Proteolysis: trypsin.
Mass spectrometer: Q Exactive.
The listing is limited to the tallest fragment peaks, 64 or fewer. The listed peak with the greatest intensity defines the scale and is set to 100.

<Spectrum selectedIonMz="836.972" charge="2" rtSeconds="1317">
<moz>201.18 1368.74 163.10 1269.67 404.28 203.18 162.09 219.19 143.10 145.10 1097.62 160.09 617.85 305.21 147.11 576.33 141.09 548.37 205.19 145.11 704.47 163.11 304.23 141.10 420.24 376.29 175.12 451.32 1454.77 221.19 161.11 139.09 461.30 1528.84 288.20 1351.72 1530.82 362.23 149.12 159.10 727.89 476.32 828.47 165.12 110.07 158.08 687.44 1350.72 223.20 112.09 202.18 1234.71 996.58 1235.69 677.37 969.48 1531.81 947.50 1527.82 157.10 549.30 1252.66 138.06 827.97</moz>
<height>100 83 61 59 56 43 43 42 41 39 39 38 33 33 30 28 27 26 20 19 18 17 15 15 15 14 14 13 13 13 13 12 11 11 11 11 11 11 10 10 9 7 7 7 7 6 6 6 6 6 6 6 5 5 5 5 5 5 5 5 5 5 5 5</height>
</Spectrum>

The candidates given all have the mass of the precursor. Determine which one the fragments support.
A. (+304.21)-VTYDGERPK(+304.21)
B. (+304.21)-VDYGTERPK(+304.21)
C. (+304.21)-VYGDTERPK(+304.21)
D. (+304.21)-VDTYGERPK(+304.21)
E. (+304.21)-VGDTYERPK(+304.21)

Candidate E, (+304.21)-VGDTYERPK(+304.21). Ion types: b and y; matched: 6 for A, 6 for B, 6 for C, 6 for D and 11 for E.

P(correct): 0.99
Annotated peaks:
mz,ion
112.09,imm R-NH3
376.29,a1
404.28,b1
451.32,y1
461.30,b2
548.37,y2
576.33,b3
677.37,b4
687.44,y3-NH3
704.47,y3
827.97,parent-H2O²⁺
828.47,parent-NH3²⁺
969.48,b6
996.58,y5
1097.62,y6
1269.67,y8